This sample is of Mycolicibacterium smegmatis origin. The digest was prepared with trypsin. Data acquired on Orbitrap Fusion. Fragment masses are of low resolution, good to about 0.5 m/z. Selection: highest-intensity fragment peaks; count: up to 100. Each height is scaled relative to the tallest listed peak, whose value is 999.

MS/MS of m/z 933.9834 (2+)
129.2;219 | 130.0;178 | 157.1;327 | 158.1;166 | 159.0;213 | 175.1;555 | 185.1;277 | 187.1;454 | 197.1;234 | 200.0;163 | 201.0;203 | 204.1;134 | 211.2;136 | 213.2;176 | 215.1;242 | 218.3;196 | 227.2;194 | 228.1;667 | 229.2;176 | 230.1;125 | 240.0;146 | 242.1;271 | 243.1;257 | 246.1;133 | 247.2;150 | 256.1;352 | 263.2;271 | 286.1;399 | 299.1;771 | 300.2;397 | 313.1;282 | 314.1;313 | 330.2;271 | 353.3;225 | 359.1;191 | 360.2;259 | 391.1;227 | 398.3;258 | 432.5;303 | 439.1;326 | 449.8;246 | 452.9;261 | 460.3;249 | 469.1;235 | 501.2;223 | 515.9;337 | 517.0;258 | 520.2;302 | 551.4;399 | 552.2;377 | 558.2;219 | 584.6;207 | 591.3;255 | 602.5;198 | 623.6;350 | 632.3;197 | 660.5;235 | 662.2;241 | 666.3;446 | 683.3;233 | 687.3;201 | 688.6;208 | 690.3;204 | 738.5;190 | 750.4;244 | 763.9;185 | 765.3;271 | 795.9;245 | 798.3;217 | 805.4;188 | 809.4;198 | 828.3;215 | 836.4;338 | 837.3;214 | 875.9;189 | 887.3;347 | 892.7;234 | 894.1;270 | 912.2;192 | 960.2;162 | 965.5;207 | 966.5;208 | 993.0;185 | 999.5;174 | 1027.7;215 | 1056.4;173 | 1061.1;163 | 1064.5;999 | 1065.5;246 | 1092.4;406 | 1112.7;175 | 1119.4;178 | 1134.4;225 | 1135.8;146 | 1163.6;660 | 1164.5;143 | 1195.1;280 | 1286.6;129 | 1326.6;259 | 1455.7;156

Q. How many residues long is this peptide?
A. Residue count: 17.

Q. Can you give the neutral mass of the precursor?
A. Take the m/z, subtract 1.00728, multiply what remains by 2, and you get 1865.952 Da.

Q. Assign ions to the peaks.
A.
| m/z | ion |
|---|---|
| 175.1 | y_1 |
| 551.4 | y_4 |
| 666.3 | y_5 |
| 765.3 | y_6 |
| 836.4 | y_7 |
| 965.5 | y_8 |
| 1064.5 | y_9 |
| 1163.6 | y_10 |
| 1326.6 | y_11 |
| 1455.7 | y_12 |
| 157.1 | b_2 |
| 228.1 | b_3 |
| 299.1 | b_4 |
| 129.2 | a_2 |
| 200.0 | a_3 |
| 837.3 | y_7 isotope |
| 1065.5 | y_9 isotope |
| 1164.5 | y_10 isotope |

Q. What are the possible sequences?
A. GVAAIEYVVEAVDQFTR
ID confidence: 99%